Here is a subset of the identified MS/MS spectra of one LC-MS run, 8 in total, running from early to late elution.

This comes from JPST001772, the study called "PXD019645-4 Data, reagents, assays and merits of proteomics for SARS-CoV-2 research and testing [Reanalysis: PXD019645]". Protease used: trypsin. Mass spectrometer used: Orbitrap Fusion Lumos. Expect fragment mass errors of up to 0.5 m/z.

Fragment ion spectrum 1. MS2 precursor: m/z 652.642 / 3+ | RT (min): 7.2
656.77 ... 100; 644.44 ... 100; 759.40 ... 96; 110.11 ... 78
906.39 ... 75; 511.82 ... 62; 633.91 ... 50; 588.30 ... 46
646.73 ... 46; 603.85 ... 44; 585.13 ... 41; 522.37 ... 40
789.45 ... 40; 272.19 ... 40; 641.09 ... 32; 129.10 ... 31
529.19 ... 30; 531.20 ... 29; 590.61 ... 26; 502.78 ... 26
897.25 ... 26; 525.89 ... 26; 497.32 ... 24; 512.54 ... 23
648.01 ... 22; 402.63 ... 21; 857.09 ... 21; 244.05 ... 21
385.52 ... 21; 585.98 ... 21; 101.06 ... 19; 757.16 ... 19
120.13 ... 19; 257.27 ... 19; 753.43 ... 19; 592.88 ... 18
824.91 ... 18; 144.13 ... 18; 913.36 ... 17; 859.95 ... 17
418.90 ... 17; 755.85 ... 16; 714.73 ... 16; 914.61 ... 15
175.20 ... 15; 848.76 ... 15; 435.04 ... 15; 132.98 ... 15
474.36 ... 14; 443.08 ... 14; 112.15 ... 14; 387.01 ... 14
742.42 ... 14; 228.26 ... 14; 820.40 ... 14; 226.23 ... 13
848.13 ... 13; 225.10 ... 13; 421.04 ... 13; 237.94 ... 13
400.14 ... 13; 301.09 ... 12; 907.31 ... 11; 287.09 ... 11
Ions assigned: 175.20 -> y1; 531.20 -> y4; 644.44 -> y5; 759.40 -> y6; 906.39 -> y7; 522.37 -> y8 2+; 714.73 -> y11 2+; 529.19 -> y12 3+; 914.61 -> y14 2+; 633.91 -> y15 3+; 129.10 -> b2; 257.27 -> b3; 753.43 -> b7; 913.36 -> b8; 525.89 -> b9 2+; 656.77 -> b11 2+; 742.42 -> y6-NH3; 101.06 -> a2; 646.73 -> precursor-H2O 3+; 110.11 -> imm(H); 120.13 -> imm(F); 907.31 -> y7 iso1
Candidate peptides:
1. GAQDRPQC[Carbamidomethyl]HFDIEINR 99%
PTMs: carbamidomethylation on C8; Calculated mass: 1954.9068 Da

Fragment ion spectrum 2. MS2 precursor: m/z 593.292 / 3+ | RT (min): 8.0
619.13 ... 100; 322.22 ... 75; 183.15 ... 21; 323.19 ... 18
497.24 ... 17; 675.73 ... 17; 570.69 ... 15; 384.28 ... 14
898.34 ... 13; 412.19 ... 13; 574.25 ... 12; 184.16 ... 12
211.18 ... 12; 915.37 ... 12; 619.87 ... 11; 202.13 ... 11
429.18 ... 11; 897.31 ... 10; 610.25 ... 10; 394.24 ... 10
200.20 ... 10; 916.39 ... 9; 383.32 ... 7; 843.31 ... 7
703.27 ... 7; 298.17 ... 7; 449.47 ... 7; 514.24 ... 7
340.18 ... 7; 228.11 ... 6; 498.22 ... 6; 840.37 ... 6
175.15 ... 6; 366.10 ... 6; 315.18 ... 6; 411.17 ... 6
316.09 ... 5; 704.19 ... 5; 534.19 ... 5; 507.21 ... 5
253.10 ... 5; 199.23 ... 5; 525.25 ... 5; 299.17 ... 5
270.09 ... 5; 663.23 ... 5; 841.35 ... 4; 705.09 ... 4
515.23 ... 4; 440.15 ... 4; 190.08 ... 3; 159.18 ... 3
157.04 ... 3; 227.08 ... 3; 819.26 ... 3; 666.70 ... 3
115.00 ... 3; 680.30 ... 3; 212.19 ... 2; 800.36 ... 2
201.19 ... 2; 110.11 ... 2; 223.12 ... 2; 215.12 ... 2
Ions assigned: 175.15 -> y1; 322.22 -> y2; 574.25 -> y4; 703.27 -> y5; 840.37 -> y6; 897.31 -> y7; 570.69 -> y9 2+; 619.13 -> y10 2+; 675.73 -> y11 2+; 115.00 -> b2; 202.13 -> b3; 429.18 -> b5; 157.04 -> y1-H2O; 298.17 -> b4-H2O; 411.17 -> b5-H2O; 412.19 -> b5-NH3; 525.25 -> b6-NH3; 610.25 -> y10-NH3 2+ or y10-H2O 2+; 110.11 -> imm(H)
Candidate peptides:
1. GGSNLIPLEGHEHDFR 99%
PTMs: none; Calculated mass: 1776.8543 Da

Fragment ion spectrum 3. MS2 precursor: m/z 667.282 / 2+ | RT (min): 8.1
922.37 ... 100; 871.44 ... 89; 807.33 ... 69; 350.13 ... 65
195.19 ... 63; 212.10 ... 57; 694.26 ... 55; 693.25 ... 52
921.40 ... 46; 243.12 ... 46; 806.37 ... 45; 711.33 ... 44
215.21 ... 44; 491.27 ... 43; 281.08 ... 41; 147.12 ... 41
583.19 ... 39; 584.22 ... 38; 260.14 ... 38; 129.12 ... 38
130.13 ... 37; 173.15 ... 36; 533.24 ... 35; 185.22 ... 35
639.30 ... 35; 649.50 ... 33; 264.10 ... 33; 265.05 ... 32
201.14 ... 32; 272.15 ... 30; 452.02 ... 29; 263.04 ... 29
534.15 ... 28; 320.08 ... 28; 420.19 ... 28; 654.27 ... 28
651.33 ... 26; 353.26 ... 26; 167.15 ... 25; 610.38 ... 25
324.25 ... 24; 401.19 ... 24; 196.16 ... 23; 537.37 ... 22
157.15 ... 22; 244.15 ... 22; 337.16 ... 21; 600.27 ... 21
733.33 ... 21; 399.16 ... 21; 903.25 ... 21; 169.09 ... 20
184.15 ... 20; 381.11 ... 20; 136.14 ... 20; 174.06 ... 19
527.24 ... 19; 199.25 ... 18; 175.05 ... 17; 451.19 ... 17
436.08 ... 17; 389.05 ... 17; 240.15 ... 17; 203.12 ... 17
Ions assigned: 147.12 -> y1; 260.14 -> y2; 420.19 -> y3; 491.27 -> y4; 654.27 -> y5; 711.33 -> y6; 871.44 -> y7; 203.12 -> b2; 350.13 -> b3; 129.12 -> y1-H2O; 136.14 -> imm(Y)
Candidate peptides:
1. SDM[Oxidation]IC[Carbamidomethyl]GYAC[Carbamidomethyl]LK 99%
PTMs: oxidation on M3, carbamidomethylation on C5 and carbamidomethylation on C9; Calculated mass: 1332.5512 Da

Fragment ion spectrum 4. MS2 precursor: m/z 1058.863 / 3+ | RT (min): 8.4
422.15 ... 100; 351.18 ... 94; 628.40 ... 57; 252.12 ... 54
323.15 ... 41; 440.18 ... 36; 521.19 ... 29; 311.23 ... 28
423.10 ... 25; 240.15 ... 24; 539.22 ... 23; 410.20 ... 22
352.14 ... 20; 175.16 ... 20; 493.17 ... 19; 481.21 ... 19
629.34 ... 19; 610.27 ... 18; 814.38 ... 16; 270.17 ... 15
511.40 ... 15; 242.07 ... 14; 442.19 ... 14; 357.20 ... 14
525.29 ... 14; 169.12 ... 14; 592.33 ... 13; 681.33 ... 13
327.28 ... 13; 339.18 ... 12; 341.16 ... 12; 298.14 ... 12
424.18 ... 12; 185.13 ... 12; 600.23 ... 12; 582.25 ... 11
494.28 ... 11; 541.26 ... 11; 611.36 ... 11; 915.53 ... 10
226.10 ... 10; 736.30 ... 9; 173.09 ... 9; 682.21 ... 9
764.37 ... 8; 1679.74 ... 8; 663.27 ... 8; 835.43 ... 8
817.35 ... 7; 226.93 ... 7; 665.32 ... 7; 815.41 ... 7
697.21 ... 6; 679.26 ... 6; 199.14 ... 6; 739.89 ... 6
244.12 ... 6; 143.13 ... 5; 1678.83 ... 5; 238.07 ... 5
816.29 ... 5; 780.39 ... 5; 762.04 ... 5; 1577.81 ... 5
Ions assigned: 175.16 -> y1; 628.40 -> y5; 814.38 -> y7; 915.53 -> y8; 1577.81 -> y16; 1678.83 -> y17; 298.14 -> b3; 185.13 -> b4 2+; 440.18 -> b5; 539.22 -> b6; 610.27 -> b7; 681.33 -> b8; 351.18 -> b4-H2O; 422.15 -> b5-H2O; 521.19 -> b6-H2O; 592.33 -> b7-H2O; 663.27 -> b8-H2O; 764.37 -> b9-H2O; 835.43 -> b10-H2O; 739.89 -> b17-H2O 2+; 199.14 -> a2; 582.25 -> a7; 270.17 -> a3 or b6 2+; 341.16 -> a4 or b8 2+; 352.14 -> b4-H2O iso1; 423.10 -> b5-H2O iso1; 629.34 -> y5 iso1; 815.41 -> y7 iso1
Candidate peptides:
1. EPAAAVAATATTTPATATTASASASSTGEPEVKR 90%
PTMs: none; Calculated mass: 3173.5688 Da

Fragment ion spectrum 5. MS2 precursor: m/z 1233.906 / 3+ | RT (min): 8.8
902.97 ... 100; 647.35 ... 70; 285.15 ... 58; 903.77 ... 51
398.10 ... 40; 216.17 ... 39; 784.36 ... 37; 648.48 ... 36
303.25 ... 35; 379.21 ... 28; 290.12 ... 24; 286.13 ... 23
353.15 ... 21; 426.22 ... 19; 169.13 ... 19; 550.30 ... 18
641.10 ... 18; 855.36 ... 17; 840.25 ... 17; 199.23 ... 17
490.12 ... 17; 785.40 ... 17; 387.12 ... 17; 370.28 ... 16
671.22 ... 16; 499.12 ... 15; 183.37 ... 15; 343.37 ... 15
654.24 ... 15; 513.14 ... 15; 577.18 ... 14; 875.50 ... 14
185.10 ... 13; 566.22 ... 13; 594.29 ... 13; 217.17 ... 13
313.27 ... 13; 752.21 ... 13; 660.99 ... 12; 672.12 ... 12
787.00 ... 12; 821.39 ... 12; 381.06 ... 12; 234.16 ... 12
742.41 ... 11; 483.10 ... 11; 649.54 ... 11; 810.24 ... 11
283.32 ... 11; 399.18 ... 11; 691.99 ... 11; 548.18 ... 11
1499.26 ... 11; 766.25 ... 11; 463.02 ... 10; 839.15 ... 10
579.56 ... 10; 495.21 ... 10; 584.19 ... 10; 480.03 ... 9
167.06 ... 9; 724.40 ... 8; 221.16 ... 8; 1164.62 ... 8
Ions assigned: 234.16 -> y2; 463.02 -> y5; 550.30 -> y6; 647.35 -> y7; 784.36 -> y8; 1164.62 -> y12; 902.97 -> y18 2+; 216.17 -> b2; 303.25 -> b3; 285.15 -> b3-H2O; 398.10 -> b4-H2O; 855.36 -> b8-H2O; 399.18 -> b4-H2O iso1; 648.48 -> y7 iso1; 785.40 -> y8 iso1
Candidate peptides:
1. SQSLC[Carbamidomethyl]EPAPLSGASASPSPAPPAC[Carbamidomethyl]SQPAPDHPSSAASK 90%
PTMs: carbamidomethylation on C5 and carbamidomethylation on C24; Calculated mass: 3698.6941 Da

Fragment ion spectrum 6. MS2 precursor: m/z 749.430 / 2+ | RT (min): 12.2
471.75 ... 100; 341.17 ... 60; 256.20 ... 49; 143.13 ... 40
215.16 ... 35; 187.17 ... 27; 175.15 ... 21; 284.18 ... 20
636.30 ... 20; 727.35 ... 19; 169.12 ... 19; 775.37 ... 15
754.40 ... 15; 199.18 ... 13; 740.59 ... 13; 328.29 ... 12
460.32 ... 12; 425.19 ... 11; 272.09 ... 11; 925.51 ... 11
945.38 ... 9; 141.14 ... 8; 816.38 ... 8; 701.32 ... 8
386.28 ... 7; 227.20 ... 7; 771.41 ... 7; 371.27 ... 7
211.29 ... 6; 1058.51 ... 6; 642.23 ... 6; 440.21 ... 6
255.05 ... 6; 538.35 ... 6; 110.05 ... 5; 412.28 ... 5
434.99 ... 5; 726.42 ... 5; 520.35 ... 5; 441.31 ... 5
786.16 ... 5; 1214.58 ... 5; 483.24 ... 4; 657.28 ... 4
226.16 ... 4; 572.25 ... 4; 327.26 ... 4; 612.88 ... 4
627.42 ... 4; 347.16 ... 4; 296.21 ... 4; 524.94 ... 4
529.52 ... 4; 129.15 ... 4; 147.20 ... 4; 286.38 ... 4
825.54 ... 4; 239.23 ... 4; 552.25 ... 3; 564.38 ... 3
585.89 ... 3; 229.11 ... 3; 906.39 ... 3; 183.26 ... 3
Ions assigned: 175.15 -> y1; 272.09 -> y2; 371.27 -> y3; 771.41 -> y6; 386.28 -> y6 2+; 471.75 -> y8 2+; 585.89 -> y10 2+; 215.16 -> b2; 328.29 -> b3; 441.31 -> b4; 727.35 -> b7; 754.40 -> y6-NH3; 925.51 -> y8-NH3; 538.35 -> b5-H2O; 187.17 -> a2; 740.59 -> precursor-H2O 2+
Candidate peptides:
1. TLLLDGNPFRVPR 99%
PTMs: none; Calculated mass: 1496.8463 Da

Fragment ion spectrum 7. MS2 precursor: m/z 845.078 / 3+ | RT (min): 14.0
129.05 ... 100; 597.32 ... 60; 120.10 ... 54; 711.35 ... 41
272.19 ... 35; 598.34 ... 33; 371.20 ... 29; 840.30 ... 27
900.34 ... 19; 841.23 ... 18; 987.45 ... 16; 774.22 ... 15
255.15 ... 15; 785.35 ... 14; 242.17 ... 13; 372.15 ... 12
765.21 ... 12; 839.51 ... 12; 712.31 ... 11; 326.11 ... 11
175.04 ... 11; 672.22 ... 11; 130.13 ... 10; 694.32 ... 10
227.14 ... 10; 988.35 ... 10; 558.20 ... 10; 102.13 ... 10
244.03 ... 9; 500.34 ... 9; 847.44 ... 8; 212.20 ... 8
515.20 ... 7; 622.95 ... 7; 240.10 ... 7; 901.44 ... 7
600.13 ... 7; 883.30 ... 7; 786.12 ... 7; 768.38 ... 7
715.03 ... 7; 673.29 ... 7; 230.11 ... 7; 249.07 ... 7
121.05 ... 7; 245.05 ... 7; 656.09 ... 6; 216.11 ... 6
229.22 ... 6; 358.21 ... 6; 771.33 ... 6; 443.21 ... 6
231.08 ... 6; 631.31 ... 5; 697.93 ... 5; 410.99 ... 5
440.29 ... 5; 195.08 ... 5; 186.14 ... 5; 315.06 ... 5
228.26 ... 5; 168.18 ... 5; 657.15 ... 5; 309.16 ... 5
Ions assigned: 175.04 -> y1; 272.19 -> y2; 371.20 -> y3; 500.34 -> y4; 597.32 -> y5; 711.35 -> y6; 840.30 -> y7; 987.45 -> y8; 622.95 -> y10 2+; 443.21 -> b5; 558.20 -> b6; 672.22 -> b7; 785.35 -> b8; 900.34 -> b9; 515.20 -> b10 2+; 774.22 -> b14 2+; 847.44 -> b15 2+; 255.15 -> y2-NH3; 694.32 -> y6-NH3; 168.18 -> b2-H2O; 768.38 -> b8-NH3; 883.30 -> b9-NH3; 120.10 -> imm(F); 712.31 -> y6 iso1; 841.23 -> y7 iso1; 901.44 -> b9 iso1; 988.35 -> y8 iso1
Candidate peptides:
1. KGGEADNLDEFLKEFENPEVPR 99%
PTMs: none; Calculated mass: 2532.2132 Da

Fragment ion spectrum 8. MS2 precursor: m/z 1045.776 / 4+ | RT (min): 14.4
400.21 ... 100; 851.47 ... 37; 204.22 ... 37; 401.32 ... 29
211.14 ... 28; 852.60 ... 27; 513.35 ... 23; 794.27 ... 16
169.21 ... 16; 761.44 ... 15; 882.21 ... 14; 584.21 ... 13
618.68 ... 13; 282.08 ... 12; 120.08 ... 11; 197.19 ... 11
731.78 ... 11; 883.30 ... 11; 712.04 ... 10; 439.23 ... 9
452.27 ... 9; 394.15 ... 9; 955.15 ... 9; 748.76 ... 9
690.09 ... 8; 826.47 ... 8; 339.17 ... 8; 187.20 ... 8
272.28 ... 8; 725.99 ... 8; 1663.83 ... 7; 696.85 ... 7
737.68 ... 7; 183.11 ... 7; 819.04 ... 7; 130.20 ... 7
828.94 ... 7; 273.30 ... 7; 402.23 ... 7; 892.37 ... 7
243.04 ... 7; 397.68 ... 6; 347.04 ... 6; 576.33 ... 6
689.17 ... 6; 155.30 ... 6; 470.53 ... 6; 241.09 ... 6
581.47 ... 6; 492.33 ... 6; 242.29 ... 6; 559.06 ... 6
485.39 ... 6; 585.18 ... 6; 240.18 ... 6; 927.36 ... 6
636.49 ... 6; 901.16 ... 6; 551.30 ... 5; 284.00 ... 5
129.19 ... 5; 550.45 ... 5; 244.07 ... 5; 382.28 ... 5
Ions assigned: 204.22 -> y2; 400.21 -> y4; 513.35 -> y5; 584.21 -> y6; 794.27 -> y8; 397.68 -> y8 2+; 851.47 -> y9; 197.19 -> b2; 439.23 -> b4; 696.85 -> b12 2+; 761.44 -> b13 2+; 882.21 -> b15 2+; 129.19 -> y1-H2O; 130.20 -> y1-NH3; 187.20 -> y2-NH3; 382.28 -> y4-H2O; 169.21 -> a2; 282.08 -> a3; 120.08 -> imm(F); 401.32 -> y4 iso1; 585.18 -> y6 iso1
Candidate peptides:
1. VPLEKEETSHIEELQSEETAISDFSTGENVGPLALPVGK 90%
PTMs: none; Calculated mass: 4179.0747 Da